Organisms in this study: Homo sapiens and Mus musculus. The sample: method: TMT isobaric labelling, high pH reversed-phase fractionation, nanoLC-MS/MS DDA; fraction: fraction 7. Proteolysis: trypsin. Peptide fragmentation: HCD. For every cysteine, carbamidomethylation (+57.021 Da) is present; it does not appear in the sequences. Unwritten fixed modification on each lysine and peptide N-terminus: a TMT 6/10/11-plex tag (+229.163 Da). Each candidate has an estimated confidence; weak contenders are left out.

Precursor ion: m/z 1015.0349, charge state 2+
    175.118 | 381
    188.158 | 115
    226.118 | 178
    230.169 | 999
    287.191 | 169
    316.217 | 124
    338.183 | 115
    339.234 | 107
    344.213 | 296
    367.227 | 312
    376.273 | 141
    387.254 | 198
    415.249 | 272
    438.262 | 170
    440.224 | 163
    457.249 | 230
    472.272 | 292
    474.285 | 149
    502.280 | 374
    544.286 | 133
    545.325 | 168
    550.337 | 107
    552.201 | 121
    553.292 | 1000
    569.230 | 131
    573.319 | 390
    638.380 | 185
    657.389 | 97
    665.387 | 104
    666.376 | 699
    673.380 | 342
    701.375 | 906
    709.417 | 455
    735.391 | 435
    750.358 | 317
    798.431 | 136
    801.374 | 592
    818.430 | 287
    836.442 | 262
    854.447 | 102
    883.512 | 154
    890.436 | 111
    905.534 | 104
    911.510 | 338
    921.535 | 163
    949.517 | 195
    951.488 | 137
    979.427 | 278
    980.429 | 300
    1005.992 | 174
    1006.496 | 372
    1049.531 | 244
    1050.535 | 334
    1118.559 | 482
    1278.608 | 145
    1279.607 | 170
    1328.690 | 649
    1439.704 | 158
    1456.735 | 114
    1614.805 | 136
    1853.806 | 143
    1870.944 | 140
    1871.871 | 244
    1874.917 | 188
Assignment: GQSAQPLPNNNEVLYR [99%]
PTMs: only the fixed ones | Calculated monoisotopic mass: 2028.0591 Da | Cleavages seen: 10 of 15 | Taxon: Mus musculus | Neutral mass: 2028.055 Da
Labelled peaks: y1 175.118, cleaved tag 230.169, b1 287.191, y2 338.183, a2 387.254, b2 415.249, a3 474.285, b3 502.280, a4 545.325, y4 550.337, int(PNNNE) 569.230, b4 573.319, a5 673.380, b5 701.375, b6 798.431, a7 883.512, y7-NH3 890.436, b7 911.510, y9 1118.559, y11 1328.690, y12-NH3 1439.704, y12 1456.735, y14 1614.805